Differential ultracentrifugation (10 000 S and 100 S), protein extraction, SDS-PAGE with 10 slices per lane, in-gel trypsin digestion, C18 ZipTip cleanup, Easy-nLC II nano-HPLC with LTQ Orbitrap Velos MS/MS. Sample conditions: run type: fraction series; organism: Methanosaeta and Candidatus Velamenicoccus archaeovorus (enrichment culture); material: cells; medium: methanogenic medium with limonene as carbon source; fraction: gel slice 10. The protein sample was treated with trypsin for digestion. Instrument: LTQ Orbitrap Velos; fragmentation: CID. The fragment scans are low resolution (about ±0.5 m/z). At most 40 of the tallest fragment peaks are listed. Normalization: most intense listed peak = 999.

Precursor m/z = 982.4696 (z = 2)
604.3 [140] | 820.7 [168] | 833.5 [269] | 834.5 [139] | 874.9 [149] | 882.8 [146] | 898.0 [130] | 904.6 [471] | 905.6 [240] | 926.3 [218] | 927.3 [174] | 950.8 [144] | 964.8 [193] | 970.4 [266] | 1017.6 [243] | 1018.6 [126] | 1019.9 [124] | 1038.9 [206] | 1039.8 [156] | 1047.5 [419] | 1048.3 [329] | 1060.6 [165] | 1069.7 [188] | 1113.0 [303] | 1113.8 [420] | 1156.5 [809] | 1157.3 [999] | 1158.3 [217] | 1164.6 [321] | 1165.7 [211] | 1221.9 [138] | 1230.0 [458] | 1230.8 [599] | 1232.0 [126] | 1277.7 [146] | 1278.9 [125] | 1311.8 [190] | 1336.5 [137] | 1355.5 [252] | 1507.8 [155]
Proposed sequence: IIDDETLM(ox)IADNFFYK (99%)
Modifications: oxidation on M8; Precursor error: -2.0 ppm; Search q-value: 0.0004
Peak identities:
604.3 → y4
833.5 → y6
834.5 → y6 isotope
904.6 → y7
905.6 → y7 isotope
1017.6 → y8
1018.6 → y8 isotope
1060.6 → b9
1164.6 → y9
1165.7 → y9 isotope
1277.7 → y10
1278.9 → y10 isotope
1507.8 → y12 or b13